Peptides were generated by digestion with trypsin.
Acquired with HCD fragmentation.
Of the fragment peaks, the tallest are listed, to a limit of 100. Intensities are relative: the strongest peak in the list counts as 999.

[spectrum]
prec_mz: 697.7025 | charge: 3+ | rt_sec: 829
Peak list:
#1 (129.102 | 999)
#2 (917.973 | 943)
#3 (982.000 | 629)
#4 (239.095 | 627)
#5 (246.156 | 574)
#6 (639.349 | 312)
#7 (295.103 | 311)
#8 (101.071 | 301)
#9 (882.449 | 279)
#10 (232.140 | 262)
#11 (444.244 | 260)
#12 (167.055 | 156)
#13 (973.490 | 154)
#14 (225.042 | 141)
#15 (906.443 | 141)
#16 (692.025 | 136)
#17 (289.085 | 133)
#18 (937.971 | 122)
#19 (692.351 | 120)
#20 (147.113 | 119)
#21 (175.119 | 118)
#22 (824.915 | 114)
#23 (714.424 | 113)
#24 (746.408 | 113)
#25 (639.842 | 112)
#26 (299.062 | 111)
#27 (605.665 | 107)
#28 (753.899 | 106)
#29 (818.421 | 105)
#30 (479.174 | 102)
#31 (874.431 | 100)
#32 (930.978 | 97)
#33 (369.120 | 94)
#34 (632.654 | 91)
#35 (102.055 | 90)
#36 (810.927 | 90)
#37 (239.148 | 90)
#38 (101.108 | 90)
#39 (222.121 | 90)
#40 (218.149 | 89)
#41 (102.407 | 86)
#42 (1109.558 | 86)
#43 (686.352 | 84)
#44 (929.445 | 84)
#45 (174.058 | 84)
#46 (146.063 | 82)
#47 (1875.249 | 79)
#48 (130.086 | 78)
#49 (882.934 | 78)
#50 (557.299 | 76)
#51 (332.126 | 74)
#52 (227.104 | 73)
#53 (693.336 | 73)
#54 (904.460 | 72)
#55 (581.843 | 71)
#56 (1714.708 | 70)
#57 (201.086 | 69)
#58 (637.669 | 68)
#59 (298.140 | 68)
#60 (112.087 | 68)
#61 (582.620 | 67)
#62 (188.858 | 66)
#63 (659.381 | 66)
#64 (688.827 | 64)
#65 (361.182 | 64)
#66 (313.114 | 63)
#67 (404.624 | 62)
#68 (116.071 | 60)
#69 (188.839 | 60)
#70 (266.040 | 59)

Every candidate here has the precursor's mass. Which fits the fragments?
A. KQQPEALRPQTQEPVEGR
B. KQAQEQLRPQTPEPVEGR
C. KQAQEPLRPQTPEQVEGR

Pick B, KQAQEQLRPQTPEPVEGR.

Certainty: 99%
Peak annotations: Q immonium = 101.071 | a1 = 101.108 | E immonium = 102.055 | R-NH3 immonium = 112.087 | y1 = 175.119 | y2 = 232.140 | b2-H2O = 239.148 | y3 = 361.182 | y5 = 557.299 | y6 = 686.352 | p-NH3^3 = 692.025 | y13^2 = 753.899 | y14^2 = 818.421 | y15^2 = 882.449 | y16^2 = 917.973 | y17-NH3^2 = 973.490 | y17^2 = 982.000 | y10 = 1109.558